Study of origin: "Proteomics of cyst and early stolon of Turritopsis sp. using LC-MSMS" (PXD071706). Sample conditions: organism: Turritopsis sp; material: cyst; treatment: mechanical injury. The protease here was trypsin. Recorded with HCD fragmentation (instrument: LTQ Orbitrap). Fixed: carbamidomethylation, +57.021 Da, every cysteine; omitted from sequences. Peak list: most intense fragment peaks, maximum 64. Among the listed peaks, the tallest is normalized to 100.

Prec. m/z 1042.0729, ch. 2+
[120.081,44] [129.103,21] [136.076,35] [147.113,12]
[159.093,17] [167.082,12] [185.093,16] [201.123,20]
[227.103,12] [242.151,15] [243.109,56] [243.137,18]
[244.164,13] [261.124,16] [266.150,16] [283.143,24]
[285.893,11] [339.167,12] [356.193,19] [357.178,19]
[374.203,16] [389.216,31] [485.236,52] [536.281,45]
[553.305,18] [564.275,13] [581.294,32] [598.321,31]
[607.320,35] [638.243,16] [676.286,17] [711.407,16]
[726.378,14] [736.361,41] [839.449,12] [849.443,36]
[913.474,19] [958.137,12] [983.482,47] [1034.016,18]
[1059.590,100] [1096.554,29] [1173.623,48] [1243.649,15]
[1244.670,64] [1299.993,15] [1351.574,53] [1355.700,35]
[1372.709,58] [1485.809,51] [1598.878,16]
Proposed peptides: {"LENQLLQANPILEAFGNAK": 0.99}
Elemental formula: C93H151N25O29 | Monoisotopic mass: 2082.1110 Da | Error: +9.7 ppm | Cleavages seen: 14 of 18 | Observed mass: 2082.131 Da | Peptide ends: one end was not made by the enzyme | Residues the ladder does not order: L1-E2, P10-I11, G16-A18
Peak annotations: 120.081 imm F, 129.103 y1-18, 147.113 y1, 201.123 y2-17, 242.151 int. QL, 243.109 int. NQ, 243.137 b2, 339.167 b3-18, 356.193 int. NQL, 357.178 b3, 389.216 y4, 485.236 b4, 536.281 y5, 581.294 b5-17, 598.321 b5, 607.320 y6, 711.407 b6, 736.361 y7, 839.449 b7, 849.443 y8, 1059.590 y10, 1173.623 y11, 1244.670 y12, 1355.700 y13-17, 1372.709 y13, 1485.809 y14, 1598.878 y15